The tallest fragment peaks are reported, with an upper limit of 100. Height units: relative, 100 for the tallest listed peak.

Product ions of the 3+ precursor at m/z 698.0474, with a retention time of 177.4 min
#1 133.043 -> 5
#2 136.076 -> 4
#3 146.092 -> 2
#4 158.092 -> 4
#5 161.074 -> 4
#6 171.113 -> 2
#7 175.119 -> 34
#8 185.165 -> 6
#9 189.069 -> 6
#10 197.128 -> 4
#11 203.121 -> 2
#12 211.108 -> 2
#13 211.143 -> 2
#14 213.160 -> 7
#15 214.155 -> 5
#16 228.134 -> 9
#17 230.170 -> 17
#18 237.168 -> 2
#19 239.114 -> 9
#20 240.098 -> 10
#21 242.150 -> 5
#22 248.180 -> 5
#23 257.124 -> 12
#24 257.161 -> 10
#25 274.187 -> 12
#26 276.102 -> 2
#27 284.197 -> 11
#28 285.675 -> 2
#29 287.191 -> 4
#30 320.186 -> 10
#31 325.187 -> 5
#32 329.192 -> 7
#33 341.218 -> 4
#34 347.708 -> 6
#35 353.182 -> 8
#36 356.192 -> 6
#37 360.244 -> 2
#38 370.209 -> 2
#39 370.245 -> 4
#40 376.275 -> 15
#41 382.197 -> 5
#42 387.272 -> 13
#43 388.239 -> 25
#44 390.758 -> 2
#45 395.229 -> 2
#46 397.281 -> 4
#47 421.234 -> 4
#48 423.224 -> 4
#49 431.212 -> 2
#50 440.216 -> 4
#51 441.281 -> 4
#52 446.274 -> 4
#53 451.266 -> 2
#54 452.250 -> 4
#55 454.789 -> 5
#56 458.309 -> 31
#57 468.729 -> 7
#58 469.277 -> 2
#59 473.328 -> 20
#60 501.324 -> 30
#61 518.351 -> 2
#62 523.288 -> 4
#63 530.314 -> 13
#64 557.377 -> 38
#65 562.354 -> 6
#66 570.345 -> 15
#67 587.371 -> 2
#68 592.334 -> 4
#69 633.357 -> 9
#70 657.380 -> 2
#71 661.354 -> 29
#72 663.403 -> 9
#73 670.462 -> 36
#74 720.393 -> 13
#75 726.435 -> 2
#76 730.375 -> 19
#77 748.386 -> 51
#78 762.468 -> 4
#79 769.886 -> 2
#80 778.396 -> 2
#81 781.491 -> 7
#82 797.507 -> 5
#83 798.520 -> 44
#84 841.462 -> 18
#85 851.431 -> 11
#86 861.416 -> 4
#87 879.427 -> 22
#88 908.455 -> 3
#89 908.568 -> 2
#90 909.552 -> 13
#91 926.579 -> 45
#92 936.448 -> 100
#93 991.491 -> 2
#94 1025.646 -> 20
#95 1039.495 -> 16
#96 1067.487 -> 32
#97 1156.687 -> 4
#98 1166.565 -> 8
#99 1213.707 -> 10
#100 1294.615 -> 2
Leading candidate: (tmt)-GTLC(cam)SMGMVQQLVALVR (prob. 99%)
Modifications: a TMT 6/10/11-plex tag on the N-terminus and carbamidomethylation on C4; Chemical formula: C86[13C]4H159N24[15N]O25S3; Calculated monoisotopic mass: 2091.1206 Da; Precursor error: -0.1 ppm; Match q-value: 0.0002
Fragment assignments: 175.119: y(1) +R | 274.187: y(2) +V | 387.272: y(3) +L | 458.309: y(4) +A | 557.377: y(5) +V | 670.462: y(6) +L | 798.520: y(7) +Q | 926.579: y(8) +Q | 1025.646: y(9) +V | 1156.687: y(10) +M | 1213.707: y(11) +G | 287.191: b(1) +(tmt)-G | 388.239: b(2) +T | 501.324: b(3) +L | 661.354: b(4) +C(cam) | 748.386: b(5) +S | 879.427: b(6) +M | 936.448: b(7) +G | 1067.487: b(8) +M | 1166.565: b(9) +V | 1294.615: b(10) +Q | 158.092: y(1)-NH3 | 257.161: y(2)-NH3 | 370.245: y(3)-NH3 | 441.281: y(4)-NH3 | 781.491: y(7)-NH3 | 909.552: y(8)-NH3 | 730.375: b(5)-H2O | 861.416: b(6)-H2O | 360.244: a(2) | 473.328: a(3) | 633.357: a(4) | 720.393: a(5) | 851.431: a(6) | 908.455: a(7) | 1039.495: a(8) | 161.074: int MG-CO | 171.113: int VA | 185.165: int LV-CO | 189.069: int MG | 213.160: int LV | 214.155: int QL-CO | 228.134: int VQ | 242.150: int QL | 257.124: int QQ | 276.102: int SMG | 284.197: int LVA | 341.218: int QLV | 356.192: int VQQ | 370.209: int QQL | 397.281: int LVAL | 469.277: int VQQL | 133.043: C(cam) immonium | 230.170: whole tag

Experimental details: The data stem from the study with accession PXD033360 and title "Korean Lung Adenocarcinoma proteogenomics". Sample: Homo sapiens. Sample conditions: material: lung tissue; clinical group: never-smoker lung adenocarcinoma without EGFR or ALK alteration; extract: tryptic peptides, high-pH reversed-phase fraction, global proteome; fraction: 3. The enzyme used for digestion was trypsin. Which instrument and fragmentation? Q Exactive and HCD.